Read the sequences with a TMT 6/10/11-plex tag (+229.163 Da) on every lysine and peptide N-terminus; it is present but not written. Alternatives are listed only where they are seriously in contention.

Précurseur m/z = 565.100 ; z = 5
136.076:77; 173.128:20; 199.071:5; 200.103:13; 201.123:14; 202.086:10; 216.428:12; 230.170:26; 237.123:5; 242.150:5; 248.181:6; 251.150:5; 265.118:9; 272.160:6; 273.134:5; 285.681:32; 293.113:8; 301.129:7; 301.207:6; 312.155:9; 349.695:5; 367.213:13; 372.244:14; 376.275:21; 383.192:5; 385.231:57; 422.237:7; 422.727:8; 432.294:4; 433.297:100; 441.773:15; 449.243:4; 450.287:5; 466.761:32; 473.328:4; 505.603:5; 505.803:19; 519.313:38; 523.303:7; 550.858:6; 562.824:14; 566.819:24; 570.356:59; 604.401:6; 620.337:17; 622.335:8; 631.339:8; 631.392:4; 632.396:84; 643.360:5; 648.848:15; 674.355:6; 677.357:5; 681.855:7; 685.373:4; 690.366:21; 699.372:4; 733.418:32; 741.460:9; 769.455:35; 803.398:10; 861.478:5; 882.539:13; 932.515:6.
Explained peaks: 376.275 y1 +K, 433.297 y2 +G, 570.356 y3 +H, 285.681 y3++, 733.418 y4 +Y, 367.213 y4++, 861.478 y5 +Q, 932.515 y6 +A, 466.761 y6++, 523.303 y7++ +I, 566.819 y8++ +S, 631.339 y9++ +E, 301.207 b1 +A, 372.244 b2 +A, 519.313 b3 +F, 632.396 b4 +L, 769.455 b5 +H, 385.231 b5++, 882.539 b6 +I, 441.773 b6++, 505.803 b7++ +Q, 562.824 b8++ +N, 620.337 b9++ +D, 648.848 b10++ +G, 699.372 b11++ +T, 422.727 y5-NH3++, 622.335 y9-H2O++, 690.366 b11-H2O++, 604.401 a4, 741.460 a5, 173.128 int. SI-CO, 200.103 int. AQ, 201.123 int. SI, 237.123 int. TY-CO, 242.150 int. IQ, 251.150 int. LH, 265.118 int. TY, 272.160 int. SIA, 273.134 int. YH-CO, 293.113 int. YE, 301.129 int. YH, 136.076 Y immonium, 230.170 cleaved tag
Match: AAFLHIQNDGTYESIAQYHGK (confidence 99%)
PTMs: only the fixed ones; Calculated monoisotopic mass: 2820.4601 Da; Explained intensity: 88%; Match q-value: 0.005; Observed mass: 2820.464 Da; Residues whose order the peaks leave open: none

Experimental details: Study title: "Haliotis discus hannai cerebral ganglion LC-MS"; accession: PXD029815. The biological material was derived from Haliotis discus hannai. Sample details: run type: fraction series; material: cerebral ganglion; time of day: 00:00 (group D) and 12:00 (group L) mixed in TMT set. Protein cleavage by trypsin. Fragmentation by HCD; spectra measured on LTQ FT.